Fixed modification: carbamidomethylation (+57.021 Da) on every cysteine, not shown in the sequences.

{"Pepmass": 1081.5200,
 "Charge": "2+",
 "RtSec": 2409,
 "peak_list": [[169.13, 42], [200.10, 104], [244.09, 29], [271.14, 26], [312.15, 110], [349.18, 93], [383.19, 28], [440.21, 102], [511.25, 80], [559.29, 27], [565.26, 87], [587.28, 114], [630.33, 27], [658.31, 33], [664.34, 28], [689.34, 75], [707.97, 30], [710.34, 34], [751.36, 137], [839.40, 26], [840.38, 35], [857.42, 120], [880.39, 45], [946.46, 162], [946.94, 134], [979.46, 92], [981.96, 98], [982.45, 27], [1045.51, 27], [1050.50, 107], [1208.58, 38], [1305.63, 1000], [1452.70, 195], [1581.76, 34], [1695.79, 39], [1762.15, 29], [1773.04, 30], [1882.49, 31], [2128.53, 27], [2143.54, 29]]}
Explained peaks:
y(13) 1305.63
y(14) 1452.70
y(18)++ 946.46
y(7) 751.36
b(8) 857.42
int PVDQF 587.28
int PVD 312.15
y(10) 1050.50
b(2) 200.10
int PVDQ 440.21
y(19)++ 981.96
y(3) 349.18
y(9) 979.46
y(5) 565.26
y(8) 880.39
y(16) 1695.79
y(12) 1208.58
b(8)-NH3 840.38
b(7) 710.34
int DQ 244.09
y(6) 664.34
int APVD 383.19
b(8)-H2O 839.40
b(3) 271.14
Shortlist:
#1 AQAPVDQFPGTAVESVTDSSR 0.99
Chemical formula: C91H144N26O35 | Theoretical neutral mass: 2161.0287 Da | Cleavages seen: 13 of 20 | Precursor neutral mass: 2161.025 Da

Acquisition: The sample comes from Homo sapiens. How were the ions fragmented? By HCD.